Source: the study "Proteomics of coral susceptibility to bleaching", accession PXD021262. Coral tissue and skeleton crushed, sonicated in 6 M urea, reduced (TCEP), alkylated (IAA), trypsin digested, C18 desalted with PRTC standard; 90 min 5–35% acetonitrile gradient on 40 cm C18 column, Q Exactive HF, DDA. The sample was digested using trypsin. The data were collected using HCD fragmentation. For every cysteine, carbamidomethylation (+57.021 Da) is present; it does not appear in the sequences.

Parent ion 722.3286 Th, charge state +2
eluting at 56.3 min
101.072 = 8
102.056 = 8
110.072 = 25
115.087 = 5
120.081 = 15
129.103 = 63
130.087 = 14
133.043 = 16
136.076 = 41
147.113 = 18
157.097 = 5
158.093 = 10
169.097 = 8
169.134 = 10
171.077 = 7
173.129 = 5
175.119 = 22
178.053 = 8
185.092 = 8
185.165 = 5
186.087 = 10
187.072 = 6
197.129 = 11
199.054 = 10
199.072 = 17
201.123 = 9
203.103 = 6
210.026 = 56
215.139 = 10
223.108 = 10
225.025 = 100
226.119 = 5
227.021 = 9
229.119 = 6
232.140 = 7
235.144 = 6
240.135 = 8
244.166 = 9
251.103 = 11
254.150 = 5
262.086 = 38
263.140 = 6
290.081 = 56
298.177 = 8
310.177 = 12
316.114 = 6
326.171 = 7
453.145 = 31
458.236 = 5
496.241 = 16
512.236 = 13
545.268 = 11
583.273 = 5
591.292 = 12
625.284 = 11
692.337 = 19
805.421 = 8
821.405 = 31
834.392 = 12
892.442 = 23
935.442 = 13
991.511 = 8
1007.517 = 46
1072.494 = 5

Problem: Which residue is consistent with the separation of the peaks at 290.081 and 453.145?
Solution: Taking the difference yields 163.064, in agreement with tyrosine (Y), residue mass 163.063.

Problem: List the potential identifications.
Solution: CEYVAPVEGEYK
Confidence: very high, 99%
Other contenders: nothing close

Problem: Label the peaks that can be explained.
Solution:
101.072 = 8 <unknown>
102.056 = 8 <Imm-E>
110.072 = 25 <unknown>
115.087 = 5 <unknown>
120.081 = 15 <unknown>
129.103 = 63 <y1-H2O>
130.087 = 14 <y1-NH3>
133.043 = 16 <a1>
136.076 = 41 <Imm-Y>
147.113 = 18 <y1>
157.097 = 5 <unknown>
158.093 = 10 <unknown>
169.097 = 8 <unknown>
169.134 = 10 <unknown>
171.077 = 7 <unknown>
173.129 = 5 <unknown>
175.119 = 22 <unknown>
178.053 = 8 <unknown>
185.092 = 8 <unknown>
185.165 = 5 <unknown>
186.087 = 10 <unknown>
187.072 = 6 <unknown>
197.129 = 11 <unknown>
199.054 = 10 <unknown>
199.072 = 17 <unknown>
201.123 = 9 <unknown>
203.103 = 6 <unknown>
210.026 = 56 <unknown>
215.139 = 10 <unknown>
223.108 = 10 <unknown>
225.025 = 100 <unknown>
226.119 = 5 <unknown>
227.021 = 9 <unknown>
229.119 = 6 <unknown>
232.140 = 7 <unknown>
235.144 = 6 <unknown>
240.135 = 8 <unknown>
244.166 = 9 <unknown>
251.103 = 11 <unknown>
254.150 = 5 <unknown>
262.086 = 38 <a2>
263.140 = 6 <unknown>
290.081 = 56 <b2>
298.177 = 8 <unknown>
310.177 = 12 <y2>
316.114 = 6 <EGE internal>
326.171 = 7 <PVE internal>
453.145 = 31 <b3>
458.236 = 5 <unknown>
496.241 = 16 <y4>
512.236 = 13 <PVEGE internal>
545.268 = 11 <unknown>
583.273 = 5 <unknown>
591.292 = 12 <unknown>
625.284 = 11 <y5>
692.337 = 19 <unknown>
805.421 = 8 <unknown>
821.405 = 31 <y7>
834.392 = 12 <unknown>
892.442 = 23 <y8>
935.442 = 13 <unknown>
991.511 = 8 <y9>
1007.517 = 46 <unknown>
1072.494 = 5 <unknown>

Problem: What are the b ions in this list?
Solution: b2 and b3.

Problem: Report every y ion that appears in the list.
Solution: y1, y2, y4, y5, y7, y8 and y9.

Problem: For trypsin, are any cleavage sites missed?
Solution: It has none.